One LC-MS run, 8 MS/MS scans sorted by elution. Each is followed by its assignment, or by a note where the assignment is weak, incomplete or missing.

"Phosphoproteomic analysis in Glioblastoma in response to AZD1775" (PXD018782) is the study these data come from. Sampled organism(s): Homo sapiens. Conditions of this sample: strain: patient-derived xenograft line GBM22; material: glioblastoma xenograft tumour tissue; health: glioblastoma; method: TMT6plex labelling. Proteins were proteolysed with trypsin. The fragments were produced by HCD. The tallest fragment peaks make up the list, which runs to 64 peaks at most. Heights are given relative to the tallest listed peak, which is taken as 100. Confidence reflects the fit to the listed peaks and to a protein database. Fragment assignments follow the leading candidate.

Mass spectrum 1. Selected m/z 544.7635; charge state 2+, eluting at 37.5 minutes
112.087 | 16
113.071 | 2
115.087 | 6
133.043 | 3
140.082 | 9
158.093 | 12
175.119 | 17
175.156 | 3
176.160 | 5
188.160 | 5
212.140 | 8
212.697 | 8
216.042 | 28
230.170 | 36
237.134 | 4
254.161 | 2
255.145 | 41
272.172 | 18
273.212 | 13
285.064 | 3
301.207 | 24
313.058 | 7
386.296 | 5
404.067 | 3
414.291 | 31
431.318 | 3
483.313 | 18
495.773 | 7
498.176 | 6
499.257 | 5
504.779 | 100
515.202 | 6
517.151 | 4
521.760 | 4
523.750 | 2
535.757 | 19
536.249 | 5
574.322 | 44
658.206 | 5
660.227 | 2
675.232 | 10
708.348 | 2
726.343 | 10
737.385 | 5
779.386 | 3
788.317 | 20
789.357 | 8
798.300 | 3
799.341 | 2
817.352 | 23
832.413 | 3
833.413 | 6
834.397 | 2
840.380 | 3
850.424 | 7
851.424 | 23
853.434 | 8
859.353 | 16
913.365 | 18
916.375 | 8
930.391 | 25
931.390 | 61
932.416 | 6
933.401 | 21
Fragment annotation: none
Call: not identified

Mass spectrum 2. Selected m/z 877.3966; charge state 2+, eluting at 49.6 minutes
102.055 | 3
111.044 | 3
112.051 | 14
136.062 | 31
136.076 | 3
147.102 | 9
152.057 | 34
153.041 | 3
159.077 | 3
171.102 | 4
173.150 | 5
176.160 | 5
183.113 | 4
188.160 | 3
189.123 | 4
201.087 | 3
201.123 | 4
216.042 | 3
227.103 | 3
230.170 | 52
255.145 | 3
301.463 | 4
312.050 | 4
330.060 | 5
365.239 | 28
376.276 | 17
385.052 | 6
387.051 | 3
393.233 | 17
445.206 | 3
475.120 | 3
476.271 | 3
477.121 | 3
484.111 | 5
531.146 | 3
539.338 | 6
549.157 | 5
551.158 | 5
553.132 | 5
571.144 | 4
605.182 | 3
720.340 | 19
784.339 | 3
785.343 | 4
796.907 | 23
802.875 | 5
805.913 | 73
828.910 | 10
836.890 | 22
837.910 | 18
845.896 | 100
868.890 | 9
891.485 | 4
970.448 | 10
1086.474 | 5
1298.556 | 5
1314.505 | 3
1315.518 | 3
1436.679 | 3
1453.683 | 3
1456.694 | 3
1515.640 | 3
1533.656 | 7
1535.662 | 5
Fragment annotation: y1 +K[TMT6plex] 376.28; y2 +Y 539.34; y5 +STY[Phospho] 970.45; b1 +[TMT6plex]-Y 393.23; b4 +M[Oxidation]ED 784.34; b2-CH4SO 476.27; b4-CH4SO 720.34; b8-CH4SO 1314.51; a1 365.24; imm(E) 102.06; imm(Y) 136.08; imm(Y(ph)) 216.04; cleaved tag 230.17; b8-CH4SO isotope 1315.52
Call: [TMT6plex]-YM[Oxidation]EDSTY[Phospho]YK[TMT6plex] (0.75); alternatively [TMT6plex]-YM[Oxidation]EDS[Phospho]TYYK[TMT6plex] (0.05)

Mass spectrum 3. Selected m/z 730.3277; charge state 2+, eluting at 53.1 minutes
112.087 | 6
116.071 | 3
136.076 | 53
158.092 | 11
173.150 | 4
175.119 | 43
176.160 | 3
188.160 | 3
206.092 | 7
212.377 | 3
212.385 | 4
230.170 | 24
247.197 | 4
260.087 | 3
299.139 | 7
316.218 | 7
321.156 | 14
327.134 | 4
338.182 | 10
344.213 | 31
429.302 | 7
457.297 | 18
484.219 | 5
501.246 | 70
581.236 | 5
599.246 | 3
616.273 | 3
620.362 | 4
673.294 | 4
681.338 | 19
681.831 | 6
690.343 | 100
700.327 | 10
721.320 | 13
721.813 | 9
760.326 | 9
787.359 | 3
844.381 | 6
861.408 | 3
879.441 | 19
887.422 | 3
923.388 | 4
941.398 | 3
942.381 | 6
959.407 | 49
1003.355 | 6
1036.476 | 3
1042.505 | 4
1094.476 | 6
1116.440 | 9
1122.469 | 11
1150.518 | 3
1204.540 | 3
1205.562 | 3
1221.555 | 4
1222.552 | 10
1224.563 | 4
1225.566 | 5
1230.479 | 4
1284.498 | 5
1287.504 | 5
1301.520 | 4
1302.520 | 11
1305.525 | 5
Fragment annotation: y1 +R 175.12; y2 +Y 338.18; y3 +Y 501.25; y4 +D 616.27; y5 +G 673.29; y6 +S 760.33; y7 +Y[Phospho] 1003.36; y8 +L 1116.44; b1 +[TMT6plex]-N 344.21; b2 +L 457.30; b3 +Y[Phospho] 700.33; b4 +S 787.36; b5 +G 844.38; b6 +D 959.41; b7 +Y 1122.47; y1-NH3 158.09; y2-NH3 321.16; y3-NH3 484.22; y4-NH3 599.25; b6-H2O 941.40; b6-NH3 942.38; a1 316.22; a2 429.30; a7 1094.48; precursor-H3PO4²⁺ 681.34; precursor-H2O²⁺ 721.32; precursor-NH3²⁺ 721.81; internal SGD 260.09; internal YY-CO 299.14; internal YY 327.13; imm(R-NH3) 112.09; imm(Y) 136.08; cleaved tag 230.17
Call: [TMT6plex]-NLY[Phospho]SGDYYR (0.99)

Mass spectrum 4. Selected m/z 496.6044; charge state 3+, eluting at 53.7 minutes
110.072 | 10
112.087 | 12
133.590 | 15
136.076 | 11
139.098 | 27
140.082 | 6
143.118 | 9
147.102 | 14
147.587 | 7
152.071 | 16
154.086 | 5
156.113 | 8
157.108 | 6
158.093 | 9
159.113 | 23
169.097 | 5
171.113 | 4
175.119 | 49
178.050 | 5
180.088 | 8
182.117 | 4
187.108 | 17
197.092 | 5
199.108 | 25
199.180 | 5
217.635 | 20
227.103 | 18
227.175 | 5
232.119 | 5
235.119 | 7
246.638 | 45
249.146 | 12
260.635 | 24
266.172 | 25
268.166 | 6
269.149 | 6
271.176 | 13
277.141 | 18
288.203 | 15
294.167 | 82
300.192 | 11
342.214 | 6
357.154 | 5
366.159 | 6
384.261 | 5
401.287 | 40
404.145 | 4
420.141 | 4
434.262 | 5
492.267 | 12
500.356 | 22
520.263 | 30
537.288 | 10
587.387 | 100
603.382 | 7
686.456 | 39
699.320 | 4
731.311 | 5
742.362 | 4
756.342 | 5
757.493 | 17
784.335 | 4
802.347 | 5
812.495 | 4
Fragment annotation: none
Call: unidentified

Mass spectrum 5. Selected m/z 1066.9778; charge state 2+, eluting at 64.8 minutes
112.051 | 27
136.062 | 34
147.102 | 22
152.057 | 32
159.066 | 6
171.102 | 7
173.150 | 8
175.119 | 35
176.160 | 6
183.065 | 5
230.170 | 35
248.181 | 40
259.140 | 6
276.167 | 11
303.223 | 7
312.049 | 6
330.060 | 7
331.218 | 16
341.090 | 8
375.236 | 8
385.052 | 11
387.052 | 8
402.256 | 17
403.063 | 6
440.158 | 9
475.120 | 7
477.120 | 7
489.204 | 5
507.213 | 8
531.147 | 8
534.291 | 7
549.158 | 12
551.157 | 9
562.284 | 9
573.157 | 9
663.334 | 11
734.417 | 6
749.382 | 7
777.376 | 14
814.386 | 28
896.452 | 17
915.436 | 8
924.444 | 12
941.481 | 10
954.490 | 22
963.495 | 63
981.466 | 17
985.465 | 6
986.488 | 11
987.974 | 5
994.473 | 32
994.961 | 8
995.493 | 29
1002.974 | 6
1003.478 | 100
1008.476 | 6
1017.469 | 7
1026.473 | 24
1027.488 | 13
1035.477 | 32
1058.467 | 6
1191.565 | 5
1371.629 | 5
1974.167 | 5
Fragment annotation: y1 +R 175.12; y2 +T 276.17; y3 +V 375.24; y6 +PY[Phospho]V 814.39; y7 +T 915.44; b1 +[TMT6plex]-T 331.22; b2 +A 402.26; b3 +C[Carbamidomethyl] 562.28; b4 +T 663.33; b5 +N 777.38; b6 +F 924.44; y2-NH3 259.14; a1 303.22; a3 534.29; a5 749.38; a6 896.45; precursor-NH3²⁺ 1058.47; cleaved tag 230.17
Call: [TMT6plex]-TAC[Carbamidomethyl]TNFM[Oxidation]M[Oxidation]TPY[Phospho]VVTR (0.95); alternatively [TMT6plex]-TAC[Carbamidomethyl]TNFM[Oxidation]M[Oxidation]T[Phospho]PYVVTR (0.05)

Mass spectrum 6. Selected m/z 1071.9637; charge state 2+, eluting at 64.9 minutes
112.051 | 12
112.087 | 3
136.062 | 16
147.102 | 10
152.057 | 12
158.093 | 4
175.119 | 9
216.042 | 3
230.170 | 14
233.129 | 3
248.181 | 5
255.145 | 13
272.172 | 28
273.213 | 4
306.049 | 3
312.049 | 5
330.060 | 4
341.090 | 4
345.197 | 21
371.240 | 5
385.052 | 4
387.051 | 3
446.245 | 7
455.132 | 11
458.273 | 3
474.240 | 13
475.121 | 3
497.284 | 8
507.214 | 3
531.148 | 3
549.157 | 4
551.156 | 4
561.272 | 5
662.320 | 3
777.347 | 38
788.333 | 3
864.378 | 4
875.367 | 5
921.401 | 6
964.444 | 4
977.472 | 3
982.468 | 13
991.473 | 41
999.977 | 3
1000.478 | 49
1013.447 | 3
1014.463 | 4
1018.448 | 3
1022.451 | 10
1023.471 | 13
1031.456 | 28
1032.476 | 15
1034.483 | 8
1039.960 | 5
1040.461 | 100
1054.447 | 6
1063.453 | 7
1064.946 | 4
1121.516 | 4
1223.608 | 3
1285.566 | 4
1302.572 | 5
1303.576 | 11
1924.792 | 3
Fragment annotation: y1 +R 175.12; y2 +P 272.17; y3 +V 371.24; y4 +S 458.27; y6 +SY[Phospho] 788.33; y7 +S 875.37; b1 +[TMT6plex]-D 345.20; b2 +E 474.24; b3 +S 561.27; b4 +T 662.32; b5 +D 777.35; b6 +S 864.38; b7 +G 921.40; b8 +L 1034.48; b9 +S 1121.52; y1-NH3 158.09; y2-NH3 255.15; y12-CH4SO 1302.57; a2 446.25; precursor-CH4SO²⁺ 1039.96; precursor-NH3²⁺ 1063.45; imm(R-NH3) 112.09; imm(Y(ph)) 216.04; cleaved tag 230.17
Call: [TMT6plex]-DESTDSGLSM[Oxidation]SSY[Phospho]SVPR (0.85); alternatively [TMT6plex]-DESTDSGLSM[Oxidation]SS[Phospho]YSVPR (0.10)

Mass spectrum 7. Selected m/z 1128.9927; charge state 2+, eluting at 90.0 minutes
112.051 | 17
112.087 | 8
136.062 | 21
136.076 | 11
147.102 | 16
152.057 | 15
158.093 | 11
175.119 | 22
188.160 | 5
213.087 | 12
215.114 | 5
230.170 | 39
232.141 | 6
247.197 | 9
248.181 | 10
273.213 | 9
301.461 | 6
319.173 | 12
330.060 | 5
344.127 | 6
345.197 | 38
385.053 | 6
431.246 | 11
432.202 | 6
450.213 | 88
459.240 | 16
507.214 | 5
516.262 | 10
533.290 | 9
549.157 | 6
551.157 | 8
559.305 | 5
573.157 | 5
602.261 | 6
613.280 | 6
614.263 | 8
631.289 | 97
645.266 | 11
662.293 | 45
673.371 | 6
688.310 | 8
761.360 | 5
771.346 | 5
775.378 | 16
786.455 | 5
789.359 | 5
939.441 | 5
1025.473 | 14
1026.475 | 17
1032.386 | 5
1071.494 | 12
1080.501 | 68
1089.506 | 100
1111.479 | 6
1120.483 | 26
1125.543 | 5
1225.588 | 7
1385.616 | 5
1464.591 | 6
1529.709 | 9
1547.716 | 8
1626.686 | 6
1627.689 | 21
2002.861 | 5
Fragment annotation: y1 +R 175.12; y2 +G 232.14; y3 +S 319.17; y4 +M 450.21; y6 +PD 662.29; y7 +L 775.38; y9 +SY 1025.47; y11 +TV 1225.59; y14 +GTY[Phospho] 1626.69; b1 +[TMT6plex]-D 345.20; b2 +N 459.24; b3 +G 516.26; b4 +D 631.29; b5 +G 688.31; b6 +T 789.36; b7 +Y[Phospho] 1032.39; y1-NH3 158.09; y2-NH3 215.11; y4-H2O 432.20; y6-NH3 645.27; b4-H2O 613.28; b4-NH3 614.26; b6-H2O 771.35; b11-H2O 1464.59; a2 431.25; a6 761.36; precursor-NH3²⁺ 1120.48; internal PD 213.09; internal PDM 344.13; imm(R-NH3) 112.09; imm(Y) 136.08; cleaved tag 230.17; y9 isotope 1026.48
Call: [TMT6plex]-DNGDGTY[Phospho]TVSYLPDMSGR (0.99)

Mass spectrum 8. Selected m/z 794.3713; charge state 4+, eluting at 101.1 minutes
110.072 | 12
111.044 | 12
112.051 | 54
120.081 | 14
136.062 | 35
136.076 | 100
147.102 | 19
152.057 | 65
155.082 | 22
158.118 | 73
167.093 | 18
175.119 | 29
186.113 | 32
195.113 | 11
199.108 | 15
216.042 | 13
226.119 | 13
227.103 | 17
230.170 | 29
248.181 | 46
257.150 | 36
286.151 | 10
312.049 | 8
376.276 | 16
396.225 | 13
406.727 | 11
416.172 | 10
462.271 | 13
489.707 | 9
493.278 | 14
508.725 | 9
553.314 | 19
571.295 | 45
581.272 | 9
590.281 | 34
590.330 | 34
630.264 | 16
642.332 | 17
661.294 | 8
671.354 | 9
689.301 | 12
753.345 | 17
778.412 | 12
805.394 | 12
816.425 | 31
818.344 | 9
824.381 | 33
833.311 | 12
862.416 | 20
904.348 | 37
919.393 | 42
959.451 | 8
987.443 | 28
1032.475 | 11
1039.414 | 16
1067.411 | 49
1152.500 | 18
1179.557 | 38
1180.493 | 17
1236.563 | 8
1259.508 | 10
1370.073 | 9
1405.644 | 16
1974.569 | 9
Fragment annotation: y1 +R 175.12; y5 571.30; y5²⁺ 286.15; y6 +A 642.33; y7 +Y 805.39; y8 +G 862.42; y11 +PGY 1179.56; y13 +PE 1405.64; b4 590.28; b5 +Y[Phospho] 833.31; b6 +A 904.35; b7 +Y 1067.41; b8 +I 1180.49; a7 1039.41; a8 1152.50; internal PGLQ 396.23; internal PPPGL 462.27; internal PPGLQ 493.28; internal PPPGLQ 590.33; imm(Y) 136.08; imm(Y(ph)) 216.04; cleaved tag 230.17
Call: [TMT6plex]-GGMDY[Phospho]AYIPPPGLQPEPGYGYAPNQGR (0.60); alternatively [TMT6plex]-GGMDYAY[Phospho]IPPPGLQPEPGYGYAPNQGR (0.30)